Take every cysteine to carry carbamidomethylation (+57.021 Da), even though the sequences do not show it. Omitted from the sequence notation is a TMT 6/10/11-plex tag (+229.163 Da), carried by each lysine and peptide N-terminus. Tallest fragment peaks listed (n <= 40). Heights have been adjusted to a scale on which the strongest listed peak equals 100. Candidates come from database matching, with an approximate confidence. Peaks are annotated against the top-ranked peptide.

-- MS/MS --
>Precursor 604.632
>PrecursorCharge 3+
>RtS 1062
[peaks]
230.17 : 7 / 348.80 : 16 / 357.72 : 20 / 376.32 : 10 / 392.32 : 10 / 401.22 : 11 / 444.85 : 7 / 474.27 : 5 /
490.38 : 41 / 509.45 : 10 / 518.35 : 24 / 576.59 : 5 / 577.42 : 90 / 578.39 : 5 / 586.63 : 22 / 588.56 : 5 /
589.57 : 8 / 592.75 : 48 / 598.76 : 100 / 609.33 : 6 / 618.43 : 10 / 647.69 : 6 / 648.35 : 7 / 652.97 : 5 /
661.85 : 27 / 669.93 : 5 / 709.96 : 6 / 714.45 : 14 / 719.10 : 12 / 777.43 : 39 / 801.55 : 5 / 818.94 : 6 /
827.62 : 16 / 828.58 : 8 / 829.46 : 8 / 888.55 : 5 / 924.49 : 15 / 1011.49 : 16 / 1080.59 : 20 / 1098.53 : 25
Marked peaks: 376.32: y1+ +K, 490.38: y2+ +N, 577.42: y3+ +S, 714.45: y4+ +H, 357.72: y4++, 801.55: y5+ +S, 401.22: y5++, 888.55: y6+ +S, 444.85: y6++, 518.35: y7++ +F, 669.93: y10++ +SSE, 474.27: b2+ +DE, 648.35: b4+ +SS, 777.43: b5+ +E, 924.49: b6+ +F, 1011.49: b7+ +S, 1098.53: b8+ +S, 618.43: b9++ +H, 661.85: b10++ +S, 719.10: b11++ +N, 509.45: y7-H2O++, 1080.59: b8-H2O+, 609.33: b9-H2O++, 652.97: b10-H2O++, 709.96: b11-H2O++, 598.76: prec-H2O+++, 578.39: y3+ isotope
Rank 1: DESSEFSSHSNK, almost certain, 99%
Molecular formula: C70[13C]8H120N18[15N]2O29
Share of listed intensity explained: 77%
Backbone bonds with an ion: 9 of 11
From protein: PAX3- and PAX7-binding protein 1 (PAXBP1, Q9Y5B6)
Position in protein: 493-504
Species: Homo sapiens

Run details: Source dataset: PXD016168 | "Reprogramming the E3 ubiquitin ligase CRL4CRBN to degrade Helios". This sample is of Homo sapiens origin. Sample details: run type: fraction series; strain: Jurkat; material: cells; health: T-cell acute lymphoblastic leukemia cell line; time: 4 hours; tmt channels: vehicle (DMSO) x3, ALV1 1 µM, ALV2 1 µM; fraction: 14. Peptides were generated by digestion with trypsin. Instrument and fragmentation method: Orbitrap Fusion Lumos, CID. Fragment masses are of low resolution, good to about 0.5 m/z.